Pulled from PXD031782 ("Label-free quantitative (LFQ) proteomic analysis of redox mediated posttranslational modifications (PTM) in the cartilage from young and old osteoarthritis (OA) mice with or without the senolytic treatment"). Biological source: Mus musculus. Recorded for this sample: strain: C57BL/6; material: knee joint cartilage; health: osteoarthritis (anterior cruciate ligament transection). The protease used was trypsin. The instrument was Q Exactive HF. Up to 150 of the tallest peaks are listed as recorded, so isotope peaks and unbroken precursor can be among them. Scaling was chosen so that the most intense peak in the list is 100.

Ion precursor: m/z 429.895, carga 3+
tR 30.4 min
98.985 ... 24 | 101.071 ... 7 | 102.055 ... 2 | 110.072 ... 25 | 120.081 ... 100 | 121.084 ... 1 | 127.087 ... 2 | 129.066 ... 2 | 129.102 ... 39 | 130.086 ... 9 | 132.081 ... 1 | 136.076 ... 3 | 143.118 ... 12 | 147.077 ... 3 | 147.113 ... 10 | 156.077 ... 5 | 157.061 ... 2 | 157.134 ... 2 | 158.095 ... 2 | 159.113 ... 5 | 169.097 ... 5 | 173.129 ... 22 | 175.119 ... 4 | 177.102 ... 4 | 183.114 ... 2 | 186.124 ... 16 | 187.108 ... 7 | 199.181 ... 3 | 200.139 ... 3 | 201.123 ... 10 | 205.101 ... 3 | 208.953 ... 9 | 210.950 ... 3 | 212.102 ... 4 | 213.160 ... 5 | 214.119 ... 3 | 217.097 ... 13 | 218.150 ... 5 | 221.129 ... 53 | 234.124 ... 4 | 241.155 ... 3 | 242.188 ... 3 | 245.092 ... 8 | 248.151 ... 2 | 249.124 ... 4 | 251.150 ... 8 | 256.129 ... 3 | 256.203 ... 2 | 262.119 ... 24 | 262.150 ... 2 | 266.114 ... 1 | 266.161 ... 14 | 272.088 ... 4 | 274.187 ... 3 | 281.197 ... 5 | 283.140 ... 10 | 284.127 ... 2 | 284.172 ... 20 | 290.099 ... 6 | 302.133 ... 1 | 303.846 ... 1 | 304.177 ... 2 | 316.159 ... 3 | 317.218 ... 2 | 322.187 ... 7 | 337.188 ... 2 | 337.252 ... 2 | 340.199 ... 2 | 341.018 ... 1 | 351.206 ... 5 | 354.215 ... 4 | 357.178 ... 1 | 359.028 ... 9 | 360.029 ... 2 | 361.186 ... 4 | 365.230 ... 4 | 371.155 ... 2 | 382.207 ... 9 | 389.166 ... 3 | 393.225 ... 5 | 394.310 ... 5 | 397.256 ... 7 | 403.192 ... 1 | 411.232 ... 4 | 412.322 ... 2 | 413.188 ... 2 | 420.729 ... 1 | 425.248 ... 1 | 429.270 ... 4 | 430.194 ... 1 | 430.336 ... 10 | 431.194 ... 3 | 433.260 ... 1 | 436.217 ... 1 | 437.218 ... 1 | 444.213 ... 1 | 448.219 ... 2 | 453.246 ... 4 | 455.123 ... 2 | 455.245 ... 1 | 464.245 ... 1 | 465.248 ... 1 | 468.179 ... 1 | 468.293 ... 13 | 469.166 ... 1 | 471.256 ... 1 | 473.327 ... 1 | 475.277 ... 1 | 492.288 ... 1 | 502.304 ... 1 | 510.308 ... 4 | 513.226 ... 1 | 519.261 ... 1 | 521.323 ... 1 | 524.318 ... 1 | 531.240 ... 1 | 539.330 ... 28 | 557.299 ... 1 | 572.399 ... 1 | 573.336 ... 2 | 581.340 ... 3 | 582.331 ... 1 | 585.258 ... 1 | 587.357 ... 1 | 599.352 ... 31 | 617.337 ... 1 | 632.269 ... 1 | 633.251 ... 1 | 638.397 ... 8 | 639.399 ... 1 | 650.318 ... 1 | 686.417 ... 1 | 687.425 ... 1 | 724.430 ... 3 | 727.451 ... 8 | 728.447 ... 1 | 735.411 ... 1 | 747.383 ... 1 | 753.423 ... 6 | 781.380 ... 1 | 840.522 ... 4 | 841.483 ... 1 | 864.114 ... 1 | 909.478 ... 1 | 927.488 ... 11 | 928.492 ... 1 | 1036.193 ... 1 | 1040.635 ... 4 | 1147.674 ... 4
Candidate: FNVSSDVAALHK (confidence 99%)
PTMs: none; Chemical formula: C57H90N16O18; Calculated monoisotopic mass: 1286.6619 Da; Cleavages seen: 10 of 11; Organism: Mus musculus; Cleavage: one end was not made by the enzyme; Order not shown by the fragments: F1-N2
Annotation:
| m/z | ion |
|---|---|
| 110.072 | Imm-H |
| 120.081 | Imm-F |
| 121.084 | Imm-F 13C |
| 129.102 | y1-H2O |
| 130.086 | y1-NH3 |
| 147.113 | y1 |
| 234.124 | a2 |
| 245.092 | b2-NH3 |
| 262.119 | b2 |
| 266.161 | y2-H2O |
| 272.088 | internal SSD-H2O |
| 284.127 | internal SDV-H2O |
| 284.172 | y2 |
| 290.099 | internal SSD |
| 302.133 | internal SDV |
| 322.187 | internal ALH |
| 357.178 | internal DVAA |
| 361.186 | b3 |
| 389.166 | internal VSSD |
| 393.225 | internal AALH |
| 397.256 | y3 |
| 420.729 | y8++ |
| 448.219 | b4 |
| 455.245 | y9-H2O++ |
| 464.245 | y9++ |
| 468.293 | y4 |
| 539.330 | y5 |
| 632.269 | b6-H2O |
| 633.251 | b6-NH3 |
| 638.397 | y6 |
| 639.399 | y6 13C |
| 735.411 | y7-H2O |
| 753.423 | y7 |
| 909.478 | y9-H2O |
| 927.488 | y9 |
| 928.492 | y9 13C |